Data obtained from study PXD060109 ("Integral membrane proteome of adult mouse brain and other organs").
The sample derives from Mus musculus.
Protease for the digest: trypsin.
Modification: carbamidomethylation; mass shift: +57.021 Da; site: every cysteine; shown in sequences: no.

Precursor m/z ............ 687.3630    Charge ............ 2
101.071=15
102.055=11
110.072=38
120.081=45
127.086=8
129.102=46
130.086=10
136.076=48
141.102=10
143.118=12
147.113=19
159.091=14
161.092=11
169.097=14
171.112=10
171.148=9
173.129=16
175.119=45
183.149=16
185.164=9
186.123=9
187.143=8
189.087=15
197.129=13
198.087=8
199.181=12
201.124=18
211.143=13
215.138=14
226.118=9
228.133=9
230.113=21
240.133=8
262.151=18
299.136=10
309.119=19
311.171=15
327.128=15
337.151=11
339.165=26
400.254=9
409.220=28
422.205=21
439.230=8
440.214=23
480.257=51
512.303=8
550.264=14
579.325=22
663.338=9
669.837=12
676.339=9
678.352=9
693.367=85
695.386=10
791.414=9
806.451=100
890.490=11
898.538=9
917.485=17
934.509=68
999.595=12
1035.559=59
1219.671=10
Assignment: D(-18.01)GALTQLNVAFSR (confidence 85%)
Molecular formula: C60H96N18O19; Calculated monoisotopic mass: 1372.7099 Da; Matched intensity: 60%; Cleavages seen: 10 of 12; Protein: NADPH--cytochrome P450 reductase (Por, P37040); Taxon: Mus musculus; Neutral mass: 1372.711 Da; Order not shown by the fragments: D1-G2, A3-L4
Fragment matches:
101.071 Q immonium
120.081 F immonium
143.118 internal VA-28
171.112 internal VA
175.119 y1
187.143 internal LT-28
197.129 internal LT-18
198.087 a3
215.138 internal LT
228.133 internal LN
230.113 internal TQ
262.151 y2
311.171 a4
339.165 b4
409.220 y3
422.205 b5-18
440.214 b5
480.257 y4
550.264 b6-18
579.325 y5
676.339 y6-17
678.352 precursor-18^2
693.367 y6
806.451 y7
917.485 y8-17
934.509 y8
1035.559 y9
1219.671 y11